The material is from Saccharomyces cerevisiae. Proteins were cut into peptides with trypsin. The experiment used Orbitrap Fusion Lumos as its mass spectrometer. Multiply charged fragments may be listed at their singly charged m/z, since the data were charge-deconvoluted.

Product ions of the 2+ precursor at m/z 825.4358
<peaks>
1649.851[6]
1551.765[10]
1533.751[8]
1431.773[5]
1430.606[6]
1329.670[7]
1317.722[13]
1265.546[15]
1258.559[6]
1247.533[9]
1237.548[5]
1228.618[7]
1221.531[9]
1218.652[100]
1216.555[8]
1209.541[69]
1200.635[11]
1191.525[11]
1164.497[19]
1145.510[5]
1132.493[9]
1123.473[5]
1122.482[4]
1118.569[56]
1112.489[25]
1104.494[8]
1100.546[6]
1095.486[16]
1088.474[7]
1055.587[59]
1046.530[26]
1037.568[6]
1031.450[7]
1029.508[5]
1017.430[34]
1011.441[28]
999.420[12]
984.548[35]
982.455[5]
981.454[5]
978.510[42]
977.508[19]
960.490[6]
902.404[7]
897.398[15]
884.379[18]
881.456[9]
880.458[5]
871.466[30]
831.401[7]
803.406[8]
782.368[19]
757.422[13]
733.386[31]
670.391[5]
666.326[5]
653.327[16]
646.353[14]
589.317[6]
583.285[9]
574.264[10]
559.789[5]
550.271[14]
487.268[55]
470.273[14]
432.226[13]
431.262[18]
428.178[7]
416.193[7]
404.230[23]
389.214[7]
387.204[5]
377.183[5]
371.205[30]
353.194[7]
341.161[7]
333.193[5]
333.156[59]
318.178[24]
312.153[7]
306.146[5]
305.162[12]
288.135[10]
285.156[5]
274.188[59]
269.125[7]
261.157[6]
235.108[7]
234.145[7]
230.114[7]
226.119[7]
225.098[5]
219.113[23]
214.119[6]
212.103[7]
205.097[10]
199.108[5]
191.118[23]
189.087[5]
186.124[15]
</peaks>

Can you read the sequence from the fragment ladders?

From precursor m/z 825.4358 and charge 2+, the neutral mass comes to 1648.857 Da.

We read the y series from the C-terminus, starting from water plus a proton (19.018):
y2 234.145: +215.127 = perhaps K + S (order unknown)
y3 371.205: +137.060 = H
y4 470.273: +99.068 = V
y6 670.391: +200.118 = perhaps L/I + S, or T + V (order unknown)
y7 757.422: +87.031 = S
y8 871.466: +114.044 = N
y9 984.548: +113.082 = L/I
y10 1055.587: +71.039 = A
y11 1218.652: +163.065 = Y
y12 1317.722: +99.070 = V
y13 1431.773: +114.051 = N
MH+ exceeds the last y ion by 218.09, corresponding to perhaps A + F, or A + M(+15.99), or M + S (order unknown)

The b series goes from the N-terminus, and its starting value is a proton (1.007):
b2 219.113: +218.106 = perhaps A + F (order unknown)
b3 333.156: +114.043 = N
b4 432.226: +99.070 = V
b6 666.326: +234.100 = perhaps A + Y, or F + S, or H + P (order unknown)

Combined: <218.106>NVYALNS<200.118>VH<215.127>. These steps give only the mass of each gap. Mass does not tell L from I, so L stands for either.

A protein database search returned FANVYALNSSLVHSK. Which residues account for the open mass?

- FA: calculated 218.106, observed 218.106
- SL: calculated 200.116, observed 200.118
- SK: calculated 215.127, observed 215.127
Whole peptide: calculated 1648.857 Da, measured 1648.857.

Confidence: 0.99
Peaks accounted for:
191.118,a2+
219.113,b2+
234.145,y2+
285.156,internal ANV
305.162,a3+
333.156,b3+
353.194,y3-H2O+
371.205,y3+
377.183,internal NVY
404.230,a4+
432.226,b4+
470.273,y4+
666.326,b6+
670.391,y6+
757.422,y7+
871.466,y8+
984.548,y9+
1037.568,y10-H2O+
1055.587,y10+
1200.635,y11-H2O+
1218.652,y11+
1317.722,y12+
1431.773,y13+